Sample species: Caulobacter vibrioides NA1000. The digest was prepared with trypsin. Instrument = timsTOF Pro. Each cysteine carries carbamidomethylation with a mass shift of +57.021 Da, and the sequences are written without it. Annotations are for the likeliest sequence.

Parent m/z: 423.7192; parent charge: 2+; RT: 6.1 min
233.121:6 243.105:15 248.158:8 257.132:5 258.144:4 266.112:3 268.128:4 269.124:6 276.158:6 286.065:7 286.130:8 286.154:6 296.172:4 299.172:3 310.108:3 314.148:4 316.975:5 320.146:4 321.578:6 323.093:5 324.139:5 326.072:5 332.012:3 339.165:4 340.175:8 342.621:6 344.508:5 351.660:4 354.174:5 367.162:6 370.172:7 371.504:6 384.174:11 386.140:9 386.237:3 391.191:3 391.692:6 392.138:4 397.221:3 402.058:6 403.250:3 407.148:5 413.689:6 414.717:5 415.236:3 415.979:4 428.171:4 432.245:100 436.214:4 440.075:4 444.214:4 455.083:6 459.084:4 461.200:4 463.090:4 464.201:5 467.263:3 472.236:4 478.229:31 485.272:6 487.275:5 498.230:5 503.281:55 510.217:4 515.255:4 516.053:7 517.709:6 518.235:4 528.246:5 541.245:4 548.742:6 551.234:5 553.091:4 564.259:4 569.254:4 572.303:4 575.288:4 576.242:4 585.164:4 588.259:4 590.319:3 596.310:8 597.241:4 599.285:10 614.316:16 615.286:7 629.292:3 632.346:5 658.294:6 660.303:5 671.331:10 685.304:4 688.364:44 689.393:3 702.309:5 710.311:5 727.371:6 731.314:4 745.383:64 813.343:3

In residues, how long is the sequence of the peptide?
9 amino acid residues.

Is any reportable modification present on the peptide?
No, there is none to report.

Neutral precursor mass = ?
845.424 Da, from (m/z − 1.00728) × 2.

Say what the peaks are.
248.16: y2
432.25: y4
503.28: y5
688.36: y7
745.38: y8
599.29: b7
485.27: y5-H2O
614.32: y6-NH3
671.33: y7-NH3
727.37: y8-H2O
414.72: prec-H2O++
314.15: internal-GGQA
354.17: internal-GQAP

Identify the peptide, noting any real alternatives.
{"TGGQAPSTK": "99%"}

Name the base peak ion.
m/z 432.245 = y4; the last 4 residues (PSTK), charge 1+.

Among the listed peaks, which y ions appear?
y2, y4, y5, y7 and y8.

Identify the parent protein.
Imidazoleglycerol-phosphate dehydratase (hisB, B8GW12), residues 185 to 193.